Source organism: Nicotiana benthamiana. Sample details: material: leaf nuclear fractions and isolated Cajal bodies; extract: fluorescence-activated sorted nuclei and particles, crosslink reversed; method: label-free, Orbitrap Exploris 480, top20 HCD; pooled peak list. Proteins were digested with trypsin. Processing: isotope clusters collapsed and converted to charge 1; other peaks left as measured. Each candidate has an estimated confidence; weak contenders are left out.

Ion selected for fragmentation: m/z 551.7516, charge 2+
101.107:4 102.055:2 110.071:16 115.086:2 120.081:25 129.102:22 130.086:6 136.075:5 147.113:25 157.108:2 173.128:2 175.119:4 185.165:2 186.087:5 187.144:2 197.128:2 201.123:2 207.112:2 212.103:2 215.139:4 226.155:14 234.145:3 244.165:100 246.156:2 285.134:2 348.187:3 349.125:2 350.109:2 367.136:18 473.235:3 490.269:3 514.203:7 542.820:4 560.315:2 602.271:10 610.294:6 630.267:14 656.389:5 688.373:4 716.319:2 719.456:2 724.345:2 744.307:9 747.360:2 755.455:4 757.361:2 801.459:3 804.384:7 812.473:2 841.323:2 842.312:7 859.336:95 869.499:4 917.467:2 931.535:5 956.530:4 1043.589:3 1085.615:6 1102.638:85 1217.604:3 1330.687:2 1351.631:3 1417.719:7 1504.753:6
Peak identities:
101.107  immonium K
110.071  immonium H
120.081  immonium F
129.102  y1-H2O+
130.086  y1-NH3+
147.113  y1+
226.155  y2-H2O+
244.165  y2+
285.134  internal FH
367.136  internal HND
473.235  y4+
514.203  internal FHND
602.271  a5+
610.294  y5+
630.267  b5+
716.319  a6+
744.307  b6+
757.361  y6+
841.323  b7-H2O+
842.312  b7-NH3+
859.336  b7+
Peptide: [Gln->pyro-Glu]-QSFFHNDPK
Assignment confidence: firm
PTMs: cyclisation to pyroglutamate on the N-terminus
Molecular formula: C51H67N13O15
Precursor error: +0.6 ppm
Intensity explained: 64%
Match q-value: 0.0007
Precursor neutral mass: 1101.489 Da
Residues whose order the peaks leave open: Q1-F3